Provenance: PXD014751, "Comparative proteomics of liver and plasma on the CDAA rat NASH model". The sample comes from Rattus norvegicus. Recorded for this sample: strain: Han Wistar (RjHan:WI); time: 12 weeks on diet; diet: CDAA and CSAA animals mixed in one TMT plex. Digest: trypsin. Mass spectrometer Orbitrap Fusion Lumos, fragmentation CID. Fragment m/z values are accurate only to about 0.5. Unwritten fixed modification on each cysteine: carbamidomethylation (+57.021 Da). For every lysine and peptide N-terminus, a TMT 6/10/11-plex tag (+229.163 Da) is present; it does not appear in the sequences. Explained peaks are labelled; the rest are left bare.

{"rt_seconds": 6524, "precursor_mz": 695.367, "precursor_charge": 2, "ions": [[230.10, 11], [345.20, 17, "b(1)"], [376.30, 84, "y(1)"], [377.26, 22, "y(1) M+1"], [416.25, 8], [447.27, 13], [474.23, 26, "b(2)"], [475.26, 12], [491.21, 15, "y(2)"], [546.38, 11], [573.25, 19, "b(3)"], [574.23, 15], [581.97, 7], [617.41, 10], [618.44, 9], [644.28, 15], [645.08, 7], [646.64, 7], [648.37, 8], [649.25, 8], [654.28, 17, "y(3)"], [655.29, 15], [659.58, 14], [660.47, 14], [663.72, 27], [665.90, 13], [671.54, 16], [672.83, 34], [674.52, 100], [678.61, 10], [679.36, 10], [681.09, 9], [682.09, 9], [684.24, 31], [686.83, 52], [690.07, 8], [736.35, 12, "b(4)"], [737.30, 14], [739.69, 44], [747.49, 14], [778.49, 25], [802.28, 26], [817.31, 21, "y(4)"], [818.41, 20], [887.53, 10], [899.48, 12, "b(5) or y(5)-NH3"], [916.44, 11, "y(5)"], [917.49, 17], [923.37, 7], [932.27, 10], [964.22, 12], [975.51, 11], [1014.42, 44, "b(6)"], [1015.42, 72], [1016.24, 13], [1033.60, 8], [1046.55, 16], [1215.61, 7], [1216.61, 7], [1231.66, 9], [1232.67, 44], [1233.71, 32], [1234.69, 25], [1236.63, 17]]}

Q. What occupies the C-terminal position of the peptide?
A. K (lysine).

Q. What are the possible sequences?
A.
- DEVYYDK 99%

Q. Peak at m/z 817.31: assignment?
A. m/z 817.31 corresponds to y(4), i.e. the last 4 residues (YYDK), charge 1+.

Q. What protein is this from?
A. 11-beta-hydroxysteroid dehydrogenase 1 (Hsd11b1, P16232), residues 250 to 256 (shared; other genes: 1).

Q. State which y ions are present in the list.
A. y1, y2, y3, y4 and y5.